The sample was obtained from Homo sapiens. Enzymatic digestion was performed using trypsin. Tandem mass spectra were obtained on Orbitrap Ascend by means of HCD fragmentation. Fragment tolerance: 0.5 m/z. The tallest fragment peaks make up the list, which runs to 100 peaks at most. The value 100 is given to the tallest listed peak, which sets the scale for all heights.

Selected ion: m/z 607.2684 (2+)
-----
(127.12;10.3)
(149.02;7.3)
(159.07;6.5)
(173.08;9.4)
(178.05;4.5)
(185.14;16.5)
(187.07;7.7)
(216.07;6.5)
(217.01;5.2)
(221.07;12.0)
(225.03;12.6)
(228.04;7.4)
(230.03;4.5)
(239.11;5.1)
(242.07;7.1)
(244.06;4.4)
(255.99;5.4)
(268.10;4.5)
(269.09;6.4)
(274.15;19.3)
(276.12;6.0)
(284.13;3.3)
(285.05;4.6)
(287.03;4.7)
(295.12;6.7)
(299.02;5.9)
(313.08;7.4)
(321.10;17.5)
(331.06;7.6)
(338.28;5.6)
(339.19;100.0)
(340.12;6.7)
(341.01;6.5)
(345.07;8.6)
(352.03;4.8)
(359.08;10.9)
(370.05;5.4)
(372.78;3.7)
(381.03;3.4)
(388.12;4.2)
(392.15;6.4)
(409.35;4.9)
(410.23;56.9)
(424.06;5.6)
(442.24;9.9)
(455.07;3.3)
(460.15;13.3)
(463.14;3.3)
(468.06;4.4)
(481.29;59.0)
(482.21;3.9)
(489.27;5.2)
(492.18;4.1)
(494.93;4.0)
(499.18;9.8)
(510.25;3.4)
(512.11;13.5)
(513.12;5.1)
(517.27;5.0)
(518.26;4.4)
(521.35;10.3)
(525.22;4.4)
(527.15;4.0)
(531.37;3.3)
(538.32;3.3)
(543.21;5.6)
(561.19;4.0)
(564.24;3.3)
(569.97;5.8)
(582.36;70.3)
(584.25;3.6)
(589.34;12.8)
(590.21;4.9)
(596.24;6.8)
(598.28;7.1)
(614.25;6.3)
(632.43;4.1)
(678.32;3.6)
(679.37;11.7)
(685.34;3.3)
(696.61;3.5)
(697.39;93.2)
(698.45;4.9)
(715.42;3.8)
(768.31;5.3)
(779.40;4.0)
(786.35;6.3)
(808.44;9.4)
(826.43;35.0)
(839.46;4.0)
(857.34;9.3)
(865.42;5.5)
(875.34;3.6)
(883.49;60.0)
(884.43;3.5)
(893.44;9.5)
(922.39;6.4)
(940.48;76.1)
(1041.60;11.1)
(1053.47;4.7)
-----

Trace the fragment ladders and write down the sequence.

Precursor neutral mass is 1212.522 Da (m/z 607.2684, charge state 2+).

For the y series, read from the C-terminus and start from water plus a proton (19.018):
y 185.14: +166.12 = a gap that this step does not resolve
y 339.19: +154.05 = a gap consistent with G + P
y 410.23: +71.04 = A
y 481.29: +71.06 = A
y 582.36: +101.07 = T
y 697.39: +115.03 = D
y 826.43: +129.04 = E
y 883.49: +57.06 = G
y 940.48: +56.99 = G
y 1041.60: +101.12 = T
From the final y ion to the full peptide (MH+): 171.93 = a gap consistent with A + T, or D + G

Here is the b series, read from the N-terminus and starting from a proton (1.007):
b2 173.08: +172.07 = a gap consistent with A + T, or D + G
b3 274.15: +101.07 = T
b 388.12: +113.97 = a mass that would fit N, or G + G
b 517.27: +129.15 = E
b 875.34: +358.07 = a gap that this step does not resolve
The gap from the last b ion to the whole peptide (MH+, less water) is 320.18, which corresponds to a mass that would fit C(+57.02) + C(+57.02)

Sequence with mass gaps: [gap 172.07]TGGEDTAA[gap 154.05][gap 166.12].

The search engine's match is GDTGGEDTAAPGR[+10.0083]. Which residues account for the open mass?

172.07: GD, 172.048 by calculation
154.05: PG, 154.074 by calculation
166.12: R[+10.0083], 166.109 by calculation
Its calculated mass is 1212.525 Da, and the precursor gives 1212.522.

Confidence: 99%
Labelled peaks: 185.14: y1; 339.19: y3; 410.23: y4; 481.29: y5; 582.36: y6; 697.39: y7; 826.43: y8; 883.49: y9; 442.24: y9(2+); 940.48: y10; 1041.60: y11; 521.35: y11(2+); 173.08: b2; 274.15: b3; 388.12: b5; 517.27: b6; 875.34: b10; 679.37: y7-H2O; 808.44: y8-H2O; 865.42: y9-H2O; 313.08: b4-H2O; 499.18: b6-H2O; 614.25: b7-H2O; 786.35: b9-H2O; 857.34: b10-H2O; 489.27: a6; 482.21: y5 13C; 698.45: y7 13C; 884.43: y9 13C